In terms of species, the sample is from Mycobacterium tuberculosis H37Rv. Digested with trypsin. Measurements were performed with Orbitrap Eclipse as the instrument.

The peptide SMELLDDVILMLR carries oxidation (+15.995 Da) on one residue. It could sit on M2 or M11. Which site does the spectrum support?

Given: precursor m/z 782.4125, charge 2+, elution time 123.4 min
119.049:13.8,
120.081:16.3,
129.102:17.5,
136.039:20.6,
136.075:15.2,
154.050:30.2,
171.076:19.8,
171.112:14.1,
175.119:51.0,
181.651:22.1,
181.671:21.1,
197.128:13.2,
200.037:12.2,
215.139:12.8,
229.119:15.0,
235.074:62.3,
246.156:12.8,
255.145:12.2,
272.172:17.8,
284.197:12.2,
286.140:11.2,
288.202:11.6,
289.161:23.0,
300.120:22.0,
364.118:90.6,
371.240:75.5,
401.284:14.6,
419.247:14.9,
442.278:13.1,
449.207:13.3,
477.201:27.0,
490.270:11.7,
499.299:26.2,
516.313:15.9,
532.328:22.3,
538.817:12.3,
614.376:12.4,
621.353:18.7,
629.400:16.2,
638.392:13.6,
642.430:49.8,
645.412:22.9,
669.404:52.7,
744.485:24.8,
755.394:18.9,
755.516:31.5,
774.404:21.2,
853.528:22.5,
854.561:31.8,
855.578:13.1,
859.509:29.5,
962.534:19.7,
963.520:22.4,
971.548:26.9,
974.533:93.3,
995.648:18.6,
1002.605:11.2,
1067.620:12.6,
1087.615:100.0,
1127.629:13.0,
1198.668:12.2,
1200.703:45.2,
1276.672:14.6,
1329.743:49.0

Site: M2. Peptide: SM(ox)ELLDDVILMLR. M2, not M11, is consistent with b3 at 364.118, y8 at 974.533 and y9 at 1087.615.

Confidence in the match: 99%
Assigned peaks:
171.076,b2-CH4SO
175.119,y1
235.074,b2
288.202,y2
300.120,b3-CH4SO
364.118,b3
419.247,y3
449.207,a4
477.201,b4
532.328,y4
645.412,y5
744.485,y6
859.509,y7
974.533,y8
1087.615,y9
1200.703,y10
1329.743,y11